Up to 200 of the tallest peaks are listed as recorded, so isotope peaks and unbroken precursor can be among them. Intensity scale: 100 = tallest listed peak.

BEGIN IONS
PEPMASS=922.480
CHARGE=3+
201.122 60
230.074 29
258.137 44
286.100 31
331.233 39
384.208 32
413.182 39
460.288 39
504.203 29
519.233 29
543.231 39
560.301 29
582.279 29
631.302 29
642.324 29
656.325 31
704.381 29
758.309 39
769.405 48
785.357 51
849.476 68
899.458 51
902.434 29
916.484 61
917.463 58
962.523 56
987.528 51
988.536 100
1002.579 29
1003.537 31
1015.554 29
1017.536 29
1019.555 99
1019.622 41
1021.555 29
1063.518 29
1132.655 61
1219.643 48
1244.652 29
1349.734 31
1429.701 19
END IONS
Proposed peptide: C[Carbamidomethyl]GPIDLLFVLDSSESIGLQNFEIAK
Probability: 0.90
Chemical formula: C124H197N29O40S; Calculated monoisotopic mass: 2764.3993 Da; Matched intensity: 35%; Bond coverage: 9 of 24; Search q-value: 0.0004; Species: Homo sapiens; Neutral mass: 2764.418 Da; Order not fixed by the main ion series: C1-D5, F8-V9, L10-S15, L18-F21, I23-K25
Ions assigned: y2-NH3 = 201.12; y3 = 331.23; y4 = 460.29; b5 = 543.23; b6 = 656.33; y6-NH3 = 704.38; b7 = 769.41; prec-H2O^3 = 916.48; y8 = 962.52; b9 = 1015.55; y9 = 1019.56; y10 = 1132.66

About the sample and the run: The sample comes from Homo sapiens. The digest was prepared with trypsin. Mass spectrometer: TripleTOF 5600.